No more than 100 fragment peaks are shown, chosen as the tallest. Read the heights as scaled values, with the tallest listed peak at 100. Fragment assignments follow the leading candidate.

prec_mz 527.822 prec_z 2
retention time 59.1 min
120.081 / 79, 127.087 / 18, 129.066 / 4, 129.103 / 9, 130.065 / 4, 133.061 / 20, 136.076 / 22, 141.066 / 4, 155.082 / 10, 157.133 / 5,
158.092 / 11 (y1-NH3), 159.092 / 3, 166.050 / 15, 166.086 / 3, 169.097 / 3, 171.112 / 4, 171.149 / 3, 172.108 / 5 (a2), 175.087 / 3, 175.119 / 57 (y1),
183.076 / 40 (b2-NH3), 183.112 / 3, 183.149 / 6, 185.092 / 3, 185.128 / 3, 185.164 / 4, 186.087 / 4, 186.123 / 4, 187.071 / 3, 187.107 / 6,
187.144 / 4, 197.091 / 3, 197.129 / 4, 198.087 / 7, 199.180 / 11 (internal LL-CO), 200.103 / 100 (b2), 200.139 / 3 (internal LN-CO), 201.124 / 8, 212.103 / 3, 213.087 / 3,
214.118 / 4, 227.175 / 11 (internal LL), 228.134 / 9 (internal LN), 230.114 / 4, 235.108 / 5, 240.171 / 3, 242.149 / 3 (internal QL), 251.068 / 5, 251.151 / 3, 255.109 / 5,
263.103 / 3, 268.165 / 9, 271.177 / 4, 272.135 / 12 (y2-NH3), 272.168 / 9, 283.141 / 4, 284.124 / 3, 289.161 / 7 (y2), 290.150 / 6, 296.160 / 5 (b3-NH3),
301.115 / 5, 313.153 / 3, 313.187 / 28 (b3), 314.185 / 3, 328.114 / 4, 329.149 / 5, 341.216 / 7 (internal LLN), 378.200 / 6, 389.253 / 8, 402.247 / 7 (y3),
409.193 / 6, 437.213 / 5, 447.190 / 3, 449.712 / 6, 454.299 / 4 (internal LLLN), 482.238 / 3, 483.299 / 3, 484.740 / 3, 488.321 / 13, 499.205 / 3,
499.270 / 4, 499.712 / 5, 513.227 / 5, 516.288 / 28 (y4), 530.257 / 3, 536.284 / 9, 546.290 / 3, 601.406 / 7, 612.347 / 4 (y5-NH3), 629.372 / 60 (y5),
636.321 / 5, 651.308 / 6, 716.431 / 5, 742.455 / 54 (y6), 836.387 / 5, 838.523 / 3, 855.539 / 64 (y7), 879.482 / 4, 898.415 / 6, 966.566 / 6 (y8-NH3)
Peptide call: AQLLLNLNR - 0.99
Matched intensity: 52%; Backbone bonds with an ion: 7 of 8; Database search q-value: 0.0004; Taxon: Salpingoeca rosetta

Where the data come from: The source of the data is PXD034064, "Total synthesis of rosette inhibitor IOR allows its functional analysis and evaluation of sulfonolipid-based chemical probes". The study examines the function and protein binding partners of the bacterial sulfonolipid IOR-1A, an inhibitor of rosette formation in the choanoflagellate Salpingoeca rosetta. Synthetic photoaffinity IOR probes were applied to live cells or lysates of S. rosetta and of the bacteria Algoriphagus machipongonensis and Echinicola pacifica. After UV crosslinking, probe-bound proteins were enriched and identified by chemical proteomics. Digestion was done with trypsin.